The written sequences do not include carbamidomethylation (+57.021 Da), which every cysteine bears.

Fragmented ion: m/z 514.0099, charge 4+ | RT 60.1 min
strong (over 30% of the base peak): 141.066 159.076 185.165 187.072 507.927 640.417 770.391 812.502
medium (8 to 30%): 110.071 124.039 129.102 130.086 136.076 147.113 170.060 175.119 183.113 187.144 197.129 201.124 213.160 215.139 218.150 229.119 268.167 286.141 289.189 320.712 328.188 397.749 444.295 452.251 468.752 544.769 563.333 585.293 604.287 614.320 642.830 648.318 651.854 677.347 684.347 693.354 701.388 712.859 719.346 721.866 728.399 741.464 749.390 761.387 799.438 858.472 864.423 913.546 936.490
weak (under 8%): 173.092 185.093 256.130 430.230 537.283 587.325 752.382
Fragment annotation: 770.391 is y15²⁺, 159.076 is a2, 187.072 is b2, 185.165 is int VL-CO, 721.866 is y14²⁺, 642.830 is y12²⁺, 614.320 is y11²⁺, 799.438 is y7, 136.076 is immonium Y, 761.387 is y15-H2O²⁺, 684.347 is y13-H2O²⁺, 693.354 is y13²⁺, 218.150 is y2, 147.113 is y1, 712.859 is y14-H2O²⁺, 129.102 is y1-H2O, 468.752 is y8²⁺, 110.071 is immonium H, 936.490 is y8, 728.399 is y6, 452.251 is y4, 289.189 is y3, 286.141 is b3, 201.124 is y2-NH3, 213.160 is int VL, 328.188 is int VLD, 229.119 is int EV, 130.086 is y1-NH3, 537.283 is y9²⁺, 256.130 is int PGT
Possible identities: {"GEVLDPGTGPGHHAIYYAAK": 0.99}
Calculated monoisotopic mass: 2052.0065 Da
Intensity explained: 49%
Backbone bonds with an ion: 15 of 19
From protein: Methyltransferase domain-containing protein (Rv2675c, I6Y1G8)
Protein positions: 52-71
Taxon: Mycobacterium tuberculosis
Measured neutral mass: 2052.010 Da
Residues whose order the peaks leave open: G1-E2, L4-D5, P10-G11, I15-Y16
Probably mixed in: LTATPVAVVR [z=2] - 175.119 is y1, 215.139 is b2, 444.295 is y4, 640.417 is y6, 741.464 is y7, 812.502 is y8, 913.546 is y9

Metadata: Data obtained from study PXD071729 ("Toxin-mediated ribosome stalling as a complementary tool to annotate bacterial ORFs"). The material is from Mycobacterium tuberculosis H37Rv. Digestion protease: trypsin. Run on Orbitrap Eclipse.